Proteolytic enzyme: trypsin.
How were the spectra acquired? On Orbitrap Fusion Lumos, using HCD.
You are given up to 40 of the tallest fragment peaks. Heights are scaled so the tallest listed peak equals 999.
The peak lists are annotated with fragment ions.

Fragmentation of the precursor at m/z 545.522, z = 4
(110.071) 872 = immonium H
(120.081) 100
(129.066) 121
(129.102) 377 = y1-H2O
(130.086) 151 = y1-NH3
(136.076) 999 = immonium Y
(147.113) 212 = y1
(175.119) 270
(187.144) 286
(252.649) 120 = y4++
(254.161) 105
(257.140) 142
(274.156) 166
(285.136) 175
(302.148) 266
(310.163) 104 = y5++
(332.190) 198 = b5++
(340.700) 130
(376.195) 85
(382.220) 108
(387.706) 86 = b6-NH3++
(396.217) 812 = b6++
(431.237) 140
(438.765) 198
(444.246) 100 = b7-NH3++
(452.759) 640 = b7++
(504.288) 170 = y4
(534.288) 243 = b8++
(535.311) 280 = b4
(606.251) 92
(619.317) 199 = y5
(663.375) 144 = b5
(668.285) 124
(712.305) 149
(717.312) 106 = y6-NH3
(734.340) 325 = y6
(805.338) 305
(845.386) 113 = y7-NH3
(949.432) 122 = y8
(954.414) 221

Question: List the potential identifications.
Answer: RLQHQQLYYSQDDSNRK
Conf.: almost certain, 99%
Not ruled out: none in contention

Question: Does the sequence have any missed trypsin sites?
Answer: 2, C-terminal to R1 and R16.

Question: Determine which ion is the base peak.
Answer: The signal at m/z 136.076 corresponds to immonium Y, namely the immonium ion of tyrosine.